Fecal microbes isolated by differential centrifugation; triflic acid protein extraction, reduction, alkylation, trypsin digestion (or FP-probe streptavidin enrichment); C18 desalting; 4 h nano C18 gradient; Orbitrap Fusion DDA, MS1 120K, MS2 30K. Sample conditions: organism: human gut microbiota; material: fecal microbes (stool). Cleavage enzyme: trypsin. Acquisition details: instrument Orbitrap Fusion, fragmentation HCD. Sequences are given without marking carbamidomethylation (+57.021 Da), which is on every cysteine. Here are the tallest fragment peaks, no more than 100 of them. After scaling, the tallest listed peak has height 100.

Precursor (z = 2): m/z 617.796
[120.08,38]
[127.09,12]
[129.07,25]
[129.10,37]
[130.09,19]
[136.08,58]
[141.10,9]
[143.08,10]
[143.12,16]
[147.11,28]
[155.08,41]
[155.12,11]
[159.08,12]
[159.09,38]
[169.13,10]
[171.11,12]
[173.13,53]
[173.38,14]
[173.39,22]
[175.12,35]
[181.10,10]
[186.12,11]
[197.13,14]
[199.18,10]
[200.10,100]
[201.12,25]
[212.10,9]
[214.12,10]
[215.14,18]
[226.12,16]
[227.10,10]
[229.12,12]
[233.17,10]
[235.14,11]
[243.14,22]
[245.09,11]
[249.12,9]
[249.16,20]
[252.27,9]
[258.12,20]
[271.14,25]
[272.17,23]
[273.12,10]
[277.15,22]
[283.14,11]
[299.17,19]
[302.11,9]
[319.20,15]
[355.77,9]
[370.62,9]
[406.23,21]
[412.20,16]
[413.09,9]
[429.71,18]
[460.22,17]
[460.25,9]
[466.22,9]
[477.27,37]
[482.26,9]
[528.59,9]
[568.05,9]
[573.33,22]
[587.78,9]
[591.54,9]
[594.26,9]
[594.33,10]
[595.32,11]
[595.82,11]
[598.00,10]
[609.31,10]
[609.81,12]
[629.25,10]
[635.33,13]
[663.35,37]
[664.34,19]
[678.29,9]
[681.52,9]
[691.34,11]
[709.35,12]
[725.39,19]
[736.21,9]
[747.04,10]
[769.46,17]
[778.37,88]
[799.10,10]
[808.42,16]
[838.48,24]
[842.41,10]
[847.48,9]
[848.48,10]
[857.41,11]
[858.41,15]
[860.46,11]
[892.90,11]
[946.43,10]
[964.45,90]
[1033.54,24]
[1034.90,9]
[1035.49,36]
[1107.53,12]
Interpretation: GAAAWDWASTAK, probability 99%
Modifications: none
Molecular formula: C56H79N15O17
Theoretical neutral mass: 1233.5778 Da
Intensity explained: 35%
Bonds covered: 9 of 11
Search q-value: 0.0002
Order not shown by the fragments: G1-A2, T10-A11
Assignments: 129.07 [b2] | 129.10 [y1-H2O] | 130.09 [y1-NH3] | 147.11 [y1] | 159.09 [W immonium] | 200.10 [b3] | 201.12 [y2-NH3] | 214.12 [int AAA] | 243.14 [a4] | 271.14 [b4] | 319.20 [y3] | 406.23 [y4] | 477.27 [y5] | 663.35 [y6] | 778.37 [y7] | 964.45 [y8] | 1035.49 [y9]